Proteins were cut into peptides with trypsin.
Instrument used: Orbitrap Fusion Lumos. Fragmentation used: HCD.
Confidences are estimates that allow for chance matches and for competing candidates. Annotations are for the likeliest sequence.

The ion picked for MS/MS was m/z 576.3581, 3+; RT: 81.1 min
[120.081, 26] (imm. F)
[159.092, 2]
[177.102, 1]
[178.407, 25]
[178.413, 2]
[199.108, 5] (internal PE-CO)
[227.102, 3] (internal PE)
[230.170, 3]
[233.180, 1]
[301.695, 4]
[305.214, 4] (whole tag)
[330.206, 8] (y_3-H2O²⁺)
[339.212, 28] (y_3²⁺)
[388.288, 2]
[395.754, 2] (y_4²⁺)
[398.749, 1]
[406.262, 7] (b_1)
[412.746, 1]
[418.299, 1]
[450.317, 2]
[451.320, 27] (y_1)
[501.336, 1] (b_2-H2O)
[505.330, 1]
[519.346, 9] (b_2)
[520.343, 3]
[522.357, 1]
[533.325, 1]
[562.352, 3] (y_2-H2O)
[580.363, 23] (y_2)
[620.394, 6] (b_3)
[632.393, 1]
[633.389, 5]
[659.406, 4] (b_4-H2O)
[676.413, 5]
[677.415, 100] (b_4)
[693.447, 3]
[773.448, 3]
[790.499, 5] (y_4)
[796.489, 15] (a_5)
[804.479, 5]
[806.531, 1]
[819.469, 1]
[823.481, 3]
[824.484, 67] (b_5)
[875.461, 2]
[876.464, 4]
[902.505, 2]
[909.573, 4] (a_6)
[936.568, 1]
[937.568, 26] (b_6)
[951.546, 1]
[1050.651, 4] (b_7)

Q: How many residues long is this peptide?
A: Peptide length = 10 residues.

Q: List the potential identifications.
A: {"(tmtpro)-TITGFILPEK(tmtpro)": "99%"}

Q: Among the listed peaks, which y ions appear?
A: y1, y2, y3 and y4.

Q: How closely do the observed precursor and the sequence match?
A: Using the theoretical m/z of 576.3581, one obtains an error of -0.1 ppm.